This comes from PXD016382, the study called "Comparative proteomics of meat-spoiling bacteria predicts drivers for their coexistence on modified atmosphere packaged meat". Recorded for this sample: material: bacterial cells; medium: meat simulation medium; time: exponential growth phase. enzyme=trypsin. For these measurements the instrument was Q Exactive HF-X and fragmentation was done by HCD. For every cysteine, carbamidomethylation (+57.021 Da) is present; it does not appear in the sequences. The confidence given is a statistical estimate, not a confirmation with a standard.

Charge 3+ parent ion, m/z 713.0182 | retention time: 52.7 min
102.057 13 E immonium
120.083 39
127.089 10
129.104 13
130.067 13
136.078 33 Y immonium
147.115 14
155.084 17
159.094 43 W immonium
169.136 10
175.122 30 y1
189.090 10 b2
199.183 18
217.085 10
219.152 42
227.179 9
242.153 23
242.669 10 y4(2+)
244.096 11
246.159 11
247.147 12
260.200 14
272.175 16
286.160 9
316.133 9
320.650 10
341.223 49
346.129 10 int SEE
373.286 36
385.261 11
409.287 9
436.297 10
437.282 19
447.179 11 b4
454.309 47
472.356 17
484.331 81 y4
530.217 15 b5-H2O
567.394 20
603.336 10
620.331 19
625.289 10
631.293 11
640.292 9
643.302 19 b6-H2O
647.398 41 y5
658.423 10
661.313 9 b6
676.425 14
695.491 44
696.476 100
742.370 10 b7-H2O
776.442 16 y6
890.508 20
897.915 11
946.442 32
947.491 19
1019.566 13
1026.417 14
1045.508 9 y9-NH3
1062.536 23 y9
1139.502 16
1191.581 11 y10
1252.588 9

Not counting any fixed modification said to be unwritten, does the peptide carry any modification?
No reportable modification.

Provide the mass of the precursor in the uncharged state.
2136.033 Da; that is (m/z − 1.00728) times 3.

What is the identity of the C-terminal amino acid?
It is arginine (R).

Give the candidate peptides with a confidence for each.
TSEETIVWEDGNEYPVIR 0.99

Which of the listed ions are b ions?
b2, b4 and b6.

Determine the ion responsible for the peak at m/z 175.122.
The peak at m/z 175.122 is assigned to y1, which represents the last residue (R), charge 1+.

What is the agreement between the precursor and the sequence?
We calculate m/z 713.0077, so the error is +14.8 ppm.